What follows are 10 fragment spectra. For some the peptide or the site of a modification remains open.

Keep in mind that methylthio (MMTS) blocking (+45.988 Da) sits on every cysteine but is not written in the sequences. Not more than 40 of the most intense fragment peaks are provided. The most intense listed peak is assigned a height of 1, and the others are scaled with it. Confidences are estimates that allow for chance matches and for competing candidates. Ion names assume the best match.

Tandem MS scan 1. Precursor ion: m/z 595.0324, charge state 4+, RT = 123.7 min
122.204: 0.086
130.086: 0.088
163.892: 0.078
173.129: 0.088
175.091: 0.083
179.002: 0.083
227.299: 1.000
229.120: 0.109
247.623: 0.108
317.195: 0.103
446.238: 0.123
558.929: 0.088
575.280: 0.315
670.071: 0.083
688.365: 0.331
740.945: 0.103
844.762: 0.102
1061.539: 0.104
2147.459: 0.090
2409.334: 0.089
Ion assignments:
317.195: y3 +AAR
446.238: y4 +E
575.280: y5 +E
688.365: y6 +L
1061.539: y9 +EMI
229.120: b2 +VE
Leading candidate: VEVNAEDEETTVEMILEEAAR, probability 0.90

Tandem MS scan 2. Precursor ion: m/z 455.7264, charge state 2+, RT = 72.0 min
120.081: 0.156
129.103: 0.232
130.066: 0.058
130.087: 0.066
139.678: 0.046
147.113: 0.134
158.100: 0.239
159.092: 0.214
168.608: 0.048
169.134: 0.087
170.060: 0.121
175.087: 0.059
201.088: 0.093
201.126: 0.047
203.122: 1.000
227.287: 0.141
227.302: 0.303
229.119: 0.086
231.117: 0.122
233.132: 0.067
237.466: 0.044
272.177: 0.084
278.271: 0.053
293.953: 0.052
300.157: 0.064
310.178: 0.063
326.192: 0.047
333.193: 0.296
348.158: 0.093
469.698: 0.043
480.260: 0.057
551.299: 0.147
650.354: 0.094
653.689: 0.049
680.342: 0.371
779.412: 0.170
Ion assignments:
147.113: y1 +K
333.193: y2 +W
480.260: y3 +F
551.299: y4 +A
680.342: y5 +E
779.412: y6 +V
231.117: b2 +MV
129.103: y1-H2O
130.087: y1-NH3
203.122: a2
201.088: EA internal
201.126: VE-CO internal
229.119: VE internal
300.157: VEA internal
348.158: EAF internal
120.081: imm. F
159.092: imm. W
Leading candidate: MVEAFWK, probability 0.99

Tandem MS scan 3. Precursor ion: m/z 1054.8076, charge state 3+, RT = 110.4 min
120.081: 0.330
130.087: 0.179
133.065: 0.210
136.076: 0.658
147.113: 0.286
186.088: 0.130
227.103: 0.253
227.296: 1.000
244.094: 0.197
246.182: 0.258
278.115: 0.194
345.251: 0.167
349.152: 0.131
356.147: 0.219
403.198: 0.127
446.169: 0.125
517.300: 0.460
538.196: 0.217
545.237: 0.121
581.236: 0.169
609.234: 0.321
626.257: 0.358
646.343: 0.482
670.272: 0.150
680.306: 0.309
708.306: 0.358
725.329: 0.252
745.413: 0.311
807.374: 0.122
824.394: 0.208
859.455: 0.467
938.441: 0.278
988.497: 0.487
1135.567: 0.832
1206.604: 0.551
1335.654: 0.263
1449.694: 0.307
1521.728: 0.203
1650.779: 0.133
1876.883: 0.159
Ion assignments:
147.113: y1 +K
246.182: y2 +V
345.251: y3 +V
517.300: y5 +GD
646.343: y6 +E
745.413: y7 +V
859.455: y8 +N
988.497: y9 +E
1135.567: y10 +F
1206.604: y11 +A
1335.654: y12 +E
1449.694: y13 +N
938.441: y17^2
278.115: b3 +GGY
626.257: b6 +YNA
725.329: b7 +V
824.394: b8 +V
130.087: y1-NH3
538.196: b5-NH3
609.234: b6-NH3
708.306: b7-NH3
807.374: b8-NH3
186.088: NA internal
227.103: PE internal
244.094: NE internal
349.152: YNA internal
356.147: PEE internal
670.272: PEEANE internal
120.081: imm. F
136.076: imm. Y
Leading candidate: GGYYNAVVDFNSPEEANEAFENVEGDVVK, probability 0.99
Organism: Arabidopsis thaliana

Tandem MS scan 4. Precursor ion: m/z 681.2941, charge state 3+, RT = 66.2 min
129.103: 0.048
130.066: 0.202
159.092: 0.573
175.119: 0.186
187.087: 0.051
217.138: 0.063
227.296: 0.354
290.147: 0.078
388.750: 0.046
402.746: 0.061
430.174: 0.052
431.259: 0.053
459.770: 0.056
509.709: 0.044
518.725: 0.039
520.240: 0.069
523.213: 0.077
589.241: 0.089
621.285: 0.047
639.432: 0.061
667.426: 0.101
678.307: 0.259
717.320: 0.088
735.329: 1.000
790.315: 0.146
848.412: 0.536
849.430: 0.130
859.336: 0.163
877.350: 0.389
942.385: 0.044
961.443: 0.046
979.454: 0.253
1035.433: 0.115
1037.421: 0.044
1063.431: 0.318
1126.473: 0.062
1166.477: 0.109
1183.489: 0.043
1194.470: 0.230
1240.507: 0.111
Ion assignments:
175.119: y1 +R
290.147: y2 +D
520.240: y4 +TE
621.285: y5 +T
678.307: y6 +G
735.329: y7 +G
848.412: y8 +L
979.454: y9 +M
589.241: b5
790.315: b7 +SN
877.350: b8 +S
1063.431: b9 +W
1194.470: b10 +M
717.320: y7-H2O
961.443: y9-H2O
859.336: b8-H2O
430.174: b8-H2O^2
523.213: b9-H2O^2
1035.433: a9
1166.477: a10
159.092: imm. W
Leading candidate: RMGEDSNSWMLGGTTEDR, probability 0.99

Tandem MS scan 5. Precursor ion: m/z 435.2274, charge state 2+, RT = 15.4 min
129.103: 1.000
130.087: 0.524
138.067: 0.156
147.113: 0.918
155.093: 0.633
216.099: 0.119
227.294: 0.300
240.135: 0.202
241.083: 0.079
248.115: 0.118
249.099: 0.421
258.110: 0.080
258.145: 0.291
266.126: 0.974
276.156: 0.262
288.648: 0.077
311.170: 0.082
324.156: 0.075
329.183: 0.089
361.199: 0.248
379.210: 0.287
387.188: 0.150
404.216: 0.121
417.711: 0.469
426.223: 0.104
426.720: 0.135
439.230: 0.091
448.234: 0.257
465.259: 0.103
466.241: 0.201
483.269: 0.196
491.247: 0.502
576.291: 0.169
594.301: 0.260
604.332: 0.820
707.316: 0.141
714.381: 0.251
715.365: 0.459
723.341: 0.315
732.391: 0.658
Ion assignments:
147.113: y1 +K
276.156: y2 +E
404.216: y3 +Q
491.247: y4 +S
604.332: y5 +L
732.391: y6 +Q
266.126: b2 +HQ
379.210: b3 +L
466.241: b4 +S
594.301: b5 +Q
723.341: b6 +E
129.103: y1-H2O
130.087: y1-NH3
258.145: y2-H2O
387.188: y3-NH3
714.381: y6-H2O
715.365: y6-NH3
248.115: b2-H2O
249.099: b2-NH3
361.199: b3-H2O
448.234: b4-H2O
576.291: b5-H2O
288.648: b5-H2O^2
426.223: p-H2O^2
426.720: p-NH3^2
216.099: SQ internal
258.110: QE internal
311.170: QLS-H2O internal
329.183: QLS internal
Leading candidate: HQLSQEK, probability 0.50 / HQISQEK, probability 0.50
I/L variants: identical fragment masses.

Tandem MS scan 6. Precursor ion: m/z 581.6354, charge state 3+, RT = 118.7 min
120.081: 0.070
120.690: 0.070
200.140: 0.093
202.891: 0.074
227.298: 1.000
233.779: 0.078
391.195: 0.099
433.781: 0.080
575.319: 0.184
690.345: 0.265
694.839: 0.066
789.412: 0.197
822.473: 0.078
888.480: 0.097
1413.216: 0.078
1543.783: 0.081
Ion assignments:
391.195: y3 +SER
575.319: y5 +AL
690.345: y6 +D
789.412: y7 +V
888.480: y8 +V
200.140: a2
Leading candidate: NLEGLEAQVVDALSER, probability 0.90

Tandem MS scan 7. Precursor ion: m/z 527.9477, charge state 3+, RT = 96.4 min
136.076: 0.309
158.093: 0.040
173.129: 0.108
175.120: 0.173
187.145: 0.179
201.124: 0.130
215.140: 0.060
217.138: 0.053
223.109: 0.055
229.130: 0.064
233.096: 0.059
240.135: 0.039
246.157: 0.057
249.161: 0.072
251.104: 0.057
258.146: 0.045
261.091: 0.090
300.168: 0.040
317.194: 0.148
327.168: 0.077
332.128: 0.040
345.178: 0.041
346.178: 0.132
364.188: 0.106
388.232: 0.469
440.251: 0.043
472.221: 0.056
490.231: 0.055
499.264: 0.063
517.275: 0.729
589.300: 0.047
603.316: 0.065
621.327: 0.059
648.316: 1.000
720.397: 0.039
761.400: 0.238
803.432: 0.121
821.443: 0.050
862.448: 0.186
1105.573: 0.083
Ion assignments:
175.120: y1 +R
246.157: y2 +A
317.194: y3 +A
388.232: y4 +A
517.275: y5 +E
648.316: y6 +M
761.400: y7 +I
862.448: y8 +T
1105.573: y11 +SGV
201.124: b2 +LS
364.188: b3 +Y
621.327: b6 +LSG
720.397: b7 +V
821.443: b8 +T
158.093: y1-NH3
229.130: y2-NH3
300.168: y3-NH3
499.264: y5-H2O
346.178: b3-H2O
603.316: b6-H2O
803.432: b8-H2O
173.129: a2
187.145: TI-CO internal
215.140: TI internal
223.109: SY-CO internal
233.096: ME-CO internal
240.135: LSG-H2O internal
251.104: SY internal
258.146: LSG internal
261.091: ME internal
332.128: MEA internal
345.178: SGVT internal
136.076: imm. Y
Leading candidate: LSYLSGVTIMEAAAR, probability 0.99

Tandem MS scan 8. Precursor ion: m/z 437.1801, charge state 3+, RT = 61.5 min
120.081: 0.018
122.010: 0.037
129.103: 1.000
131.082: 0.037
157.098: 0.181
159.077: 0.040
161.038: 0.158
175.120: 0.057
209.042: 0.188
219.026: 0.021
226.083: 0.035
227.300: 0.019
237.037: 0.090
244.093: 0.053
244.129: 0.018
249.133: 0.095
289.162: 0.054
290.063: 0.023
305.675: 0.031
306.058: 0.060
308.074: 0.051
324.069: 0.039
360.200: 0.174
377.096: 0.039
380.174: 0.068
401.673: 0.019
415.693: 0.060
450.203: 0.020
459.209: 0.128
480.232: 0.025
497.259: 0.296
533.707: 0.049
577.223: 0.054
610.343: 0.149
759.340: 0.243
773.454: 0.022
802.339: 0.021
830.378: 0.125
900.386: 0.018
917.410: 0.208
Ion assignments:
175.120: y1 +R
289.162: y2 +N
360.200: y3 +A
497.259: y4 +H
249.133: y4^2
610.343: y5 +L
305.675: y5^2
759.340: y6 +C
380.174: y6^2
830.378: y7 +A
415.693: y7^2
917.410: y8 +S
459.209: y8^2
533.707: y9^2 +C
577.223: y10^2 +S
157.098: b2 +GV
244.129: b3 +S
480.232: y4-NH3
900.386: y8-NH3
450.203: y8-H2O^2
129.103: a2
131.082: SA-CO internal
159.077: SA internal
209.042: SC-CO internal
219.026: SC-H2O internal
237.037: SC internal
290.063: CSA-H2O internal
306.058: SCS-H2O internal
308.074: CSA internal
324.069: SCS internal
Leading candidate: GVSCSACLHANR, probability 0.99

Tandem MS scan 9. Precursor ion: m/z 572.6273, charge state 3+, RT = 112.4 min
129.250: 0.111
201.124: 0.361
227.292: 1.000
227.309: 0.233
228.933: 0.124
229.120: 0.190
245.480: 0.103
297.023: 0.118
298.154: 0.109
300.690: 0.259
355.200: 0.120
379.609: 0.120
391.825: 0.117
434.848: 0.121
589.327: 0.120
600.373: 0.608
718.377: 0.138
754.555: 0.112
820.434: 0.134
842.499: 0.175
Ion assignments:
600.373: y6
300.690: y6^2
842.499: y8 +EL
229.120: b2 +DL
201.124: a2
355.200: PSAV internal
Leading candidate: DLMAADWAELPSAVVK, probability 0.60

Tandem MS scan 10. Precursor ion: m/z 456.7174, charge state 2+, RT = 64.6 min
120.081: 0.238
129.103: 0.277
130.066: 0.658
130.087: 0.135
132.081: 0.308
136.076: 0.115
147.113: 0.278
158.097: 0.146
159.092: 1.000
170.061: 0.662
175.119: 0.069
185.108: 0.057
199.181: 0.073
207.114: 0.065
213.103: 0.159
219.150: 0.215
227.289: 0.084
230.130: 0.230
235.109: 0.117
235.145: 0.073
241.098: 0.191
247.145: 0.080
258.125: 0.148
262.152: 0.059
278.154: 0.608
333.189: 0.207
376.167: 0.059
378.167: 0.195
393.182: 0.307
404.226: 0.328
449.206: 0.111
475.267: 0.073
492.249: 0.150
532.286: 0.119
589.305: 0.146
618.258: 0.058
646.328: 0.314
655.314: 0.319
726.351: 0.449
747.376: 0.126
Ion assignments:
147.113: y1 +K
278.154: y2 +M
393.182: y3 +D
492.249: y4 +V
655.314: y5 +Y
726.351: y6 +A
258.125: b2 +WA
129.103: y1-H2O
130.087: y1-NH3
230.130: a2
207.114: AY-CO internal
235.109: AY internal
378.167: YVD internal
449.206: AYVD internal
136.076: imm. Y
159.092: imm. W
Leading candidate: WAYVDMK, probability 0.99

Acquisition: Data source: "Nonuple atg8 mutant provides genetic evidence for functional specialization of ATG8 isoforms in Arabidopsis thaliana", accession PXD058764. Species of origin: Arabidopsis thaliana. Sample conditions: strain: Col-0; material: seedlings, 7-day-old; extract: streptavidin pull-down of biotinylated proteins, on-bead trypsin digest. Protease for the digest: trypsin. The fragmentation method was HCD, and the measurements were made on Orbitrap Exploris 480.